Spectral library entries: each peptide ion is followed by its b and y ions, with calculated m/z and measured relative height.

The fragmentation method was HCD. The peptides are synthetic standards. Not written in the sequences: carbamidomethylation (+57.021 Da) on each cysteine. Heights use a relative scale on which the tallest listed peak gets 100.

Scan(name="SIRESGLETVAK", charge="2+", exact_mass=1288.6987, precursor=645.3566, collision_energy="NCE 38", mz_values=[872.447,973.495,218.150,147.113,743.405,630.321,201.123,1072.563,357.224,1143.600,487.251,317.218,573.299,418.266,436.727], intensity_values=[100.00,79.39,69.78,61.87,58.30,26.83,25.95,25.00,12.82,12.34,11.77,10.52,6.68,6.12,5.89], label=["b(8)","b(9)","y(2)","y(1)","b(7)","b(6)","b(2)","b(10)","b(3)","b(11)","b(9)^2+","y(3)","b(5)","y(4)","b(8)^2+"])

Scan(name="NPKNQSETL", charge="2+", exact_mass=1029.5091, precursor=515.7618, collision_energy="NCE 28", mz_values=[233.150,798.374,450.215,132.102,458.740,899.422,399.691,669.331,582.299,819.421,335.169,340.198,212.103,454.241,916.473,362.192,449.224,691.326,291.653,577.283], intensity_values=[100.00,62.94,44.97,27.69,23.71,20.25,19.37,13.75,12.85,8.69,6.05,5.89,4.93,4.75,4.06,2.81,2.18,2.13,1.01,0.66], label=["y(2)","b(7)","b(8)^2+","y(1)","y(8)^2+","b(8)","b(7)^2+","b(6)","b(5)","y(7)","b(6)^2+","b(3)","b(2)","b(4)","y(8)","y(3)","y(4)","y(6)","b(5)^2+","y(5)"])

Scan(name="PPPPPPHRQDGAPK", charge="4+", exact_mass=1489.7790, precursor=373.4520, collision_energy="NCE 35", mz_values=[551.791,244.166,503.265,195.113,600.318,389.218,400.548,292.166,147.113,372.224,1005.522,454.738,368.197,432.898,1102.575,373.861,648.844,908.470,465.249], intensity_values=[100.00,98.58,81.30,53.96,53.27,43.38,37.18,28.56,24.93,22.12,20.89,20.39,17.94,15.61,12.89,11.55,10.65,8.72,8.36], label=["y(10)^2+","y(2)","y(9)^2+","b(2)","y(11)^2+","b(4)","y(11)^3+","b(3)","y(1)","y(4)","y(9)","y(8)^2+","y(10)^3+","y(12)^3+","y(10)","b(10)^3+","y(12)^2+","y(8)","y(13)^3+"])

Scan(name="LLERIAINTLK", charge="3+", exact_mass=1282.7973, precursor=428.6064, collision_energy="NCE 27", mz_values=[585.864,529.322,147.113,464.801,475.287,696.440,227.175,588.372,260.197,1024.615,659.409,512.319,361.245,625.403,809.524,256.663,772.493,348.724,512.811,923.567,313.205,294.689,462.287,356.218,405.266], intensity_values=[100.00,84.18,6.85,5.40,5.04,4.71,4.67,4.32,3.15,2.77,2.44,2.15,1.91,1.09,0.94,0.91,0.90,0.85,0.45,0.42,0.36,0.29,0.26,0.12,0.11], label=["y(10)^2+","y(9)^2+","y(1)","y(8)^2+","y(4)","b(6)","b(2)","y(5)","y(2)","b(9)","y(6)","b(4)","y(3)","b(5)","b(7)","b(4)^2+","y(7)","b(6)^2+","b(9)^2+","b(8)","b(5)^2+","y(5)^2+","b(8)^2+","b(3)","b(7)^2+"])

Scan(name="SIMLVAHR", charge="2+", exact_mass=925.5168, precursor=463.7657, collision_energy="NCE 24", mz_values=[726.408,363.708,482.283,201.123,595.367,383.215,332.164,445.248,312.178,175.119,420.250,298.187,544.316,752.412,241.645,615.353,839.492], intensity_values=[100.00,68.99,64.84,56.79,53.91,38.35,34.20,13.72,8.80,7.50,6.26,5.14,2.73,1.54,1.46,0.92,0.23], label=["y(6)","y(6)^2+","y(4)","b(2)","y(5)","y(3)","b(3)","b(4)","y(2)","y(1)","y(7)^2+","y(5)^2+","b(5)","b(7)","y(4)^2+","b(6)","y(7)"])